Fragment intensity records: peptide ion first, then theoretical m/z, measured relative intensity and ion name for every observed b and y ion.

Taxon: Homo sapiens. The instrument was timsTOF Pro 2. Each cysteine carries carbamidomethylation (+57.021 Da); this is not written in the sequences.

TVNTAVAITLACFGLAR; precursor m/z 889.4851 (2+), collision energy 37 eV
416.214  68 "b4"
416.262  50 "y4"
487.251  60 "b5"
586.320  99 "b6"
657.357  48 "b7"
723.361  76 "y6"
770.441  93 "b8"
794.398  40 "y7"
871.488  70 "b9"
1008.530  100 "y9"
1055.609  75 "b11"
1121.614  64 "y10"
1192.651  72 "y11"

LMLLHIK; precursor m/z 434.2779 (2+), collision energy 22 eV
245.132  32 "b2"
397.256  34 "y3"
510.340  24 "y4"
608.359  41 "b5"
623.424  100 "y5"
721.443  11 "b6"
754.464  48 "y6"

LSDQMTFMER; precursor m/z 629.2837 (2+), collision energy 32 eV
582.270  100 "y4"
683.318  97 "y5"
814.359  64 "y6"
942.417  88 "y7"
1057.444  68 "y8"
1144.476  82 "y9"